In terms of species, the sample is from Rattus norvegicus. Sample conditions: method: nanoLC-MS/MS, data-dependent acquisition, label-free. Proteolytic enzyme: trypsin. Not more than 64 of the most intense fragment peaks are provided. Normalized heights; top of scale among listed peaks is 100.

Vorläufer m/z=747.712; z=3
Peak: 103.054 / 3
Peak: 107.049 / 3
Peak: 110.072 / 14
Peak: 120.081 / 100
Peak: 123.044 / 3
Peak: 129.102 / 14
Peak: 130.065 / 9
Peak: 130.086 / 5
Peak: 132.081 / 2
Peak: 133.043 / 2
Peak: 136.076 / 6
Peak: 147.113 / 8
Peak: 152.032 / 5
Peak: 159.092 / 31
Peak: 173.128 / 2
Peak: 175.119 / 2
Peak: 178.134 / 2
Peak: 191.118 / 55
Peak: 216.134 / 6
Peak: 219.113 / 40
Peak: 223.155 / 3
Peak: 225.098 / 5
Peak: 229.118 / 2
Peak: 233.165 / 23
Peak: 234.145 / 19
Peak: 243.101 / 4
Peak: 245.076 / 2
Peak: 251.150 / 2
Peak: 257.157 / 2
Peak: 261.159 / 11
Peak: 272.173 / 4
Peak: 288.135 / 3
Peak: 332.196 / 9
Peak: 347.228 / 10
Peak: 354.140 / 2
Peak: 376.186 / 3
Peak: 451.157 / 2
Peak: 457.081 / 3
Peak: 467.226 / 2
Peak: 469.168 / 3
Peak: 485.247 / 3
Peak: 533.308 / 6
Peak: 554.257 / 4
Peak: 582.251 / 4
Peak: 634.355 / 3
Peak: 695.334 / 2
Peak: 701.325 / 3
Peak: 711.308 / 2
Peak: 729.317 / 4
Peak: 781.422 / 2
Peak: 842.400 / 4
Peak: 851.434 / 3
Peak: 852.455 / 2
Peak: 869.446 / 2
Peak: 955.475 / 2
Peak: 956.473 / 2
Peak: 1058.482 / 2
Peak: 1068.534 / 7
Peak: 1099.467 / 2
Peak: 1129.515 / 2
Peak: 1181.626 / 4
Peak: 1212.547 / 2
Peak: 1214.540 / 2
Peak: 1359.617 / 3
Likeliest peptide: AFIFIDESHITDAFTWLSK (99%)
Monoisotopic mass: 2240.1154 Da
Intensity explained: 81%
Bond coverage: 11 of 18
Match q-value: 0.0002
Residues the ladder does not order: A1-F2, F4-H9, T11-D12
Interpreted peaks: 120.081: imm F; 191.118: a2; 219.113: b2; 159.092: imm W; 233.165: internal-FI-CO; 234.145: y2; 129.102: y1-H2O; 110.072: imm H; 261.159: internal-FI; 347.228: y3; 332.196: b3; 147.113: y1; 1068.534: y9; 533.308: y4; 216.134: y2-H2O; 130.086: y1-NH3; 225.098: internal-SH; 1181.626: y10; 469.168: internal-DESH; 634.355: y5; 288.135: internal-TW; 223.155: internal-HI-CO; 376.186: internal-FID; 852.455: y7; 245.076: internal-DE; 955.475: y16++; 695.334: b12++; 354.140: internal-ESH; 229.118: internal-ID; 781.422: y6; 251.150: internal-HI; 467.226: internal-ESHI